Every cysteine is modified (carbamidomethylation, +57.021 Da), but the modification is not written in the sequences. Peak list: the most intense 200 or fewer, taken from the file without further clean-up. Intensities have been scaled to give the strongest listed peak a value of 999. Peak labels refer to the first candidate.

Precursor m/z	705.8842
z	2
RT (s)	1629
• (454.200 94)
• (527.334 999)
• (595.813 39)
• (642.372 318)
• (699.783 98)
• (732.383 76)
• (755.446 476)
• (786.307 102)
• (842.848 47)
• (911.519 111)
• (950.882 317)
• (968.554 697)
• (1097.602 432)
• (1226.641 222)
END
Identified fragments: 527.334 (y5); 755.446 (y7 +LD); 911.519 (y8 +K[Formyl]); 968.554 (y9 +G); 1097.602 (y10 +E); 1226.641 (y11 +E)
Shortlist: {"LAEEGK[Formyl]LDPVVGR": "high, 90%"}
Modified residues: formylation on K6
Elemental formula: C61H103N17O21
Theoretical neutral mass: 1409.7514 Da
Precursor error: +1.7 ppm
Share of listed intensity explained: 73%
Backbone bonds with an ion: 6 of 12
Measured neutral mass: 1409.754 Da
Residues the ladder does not order: L1-A2, L7-D8, P9-R13

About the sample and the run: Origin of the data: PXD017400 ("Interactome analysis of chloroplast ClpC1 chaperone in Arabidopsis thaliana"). Source organism: Arabidopsis thaliana. Sample conditions: material: rosette leaf, StrepTactin affinity eluate. The protease here was trypsin. The experiment used Q Exactive as its mass spectrometer.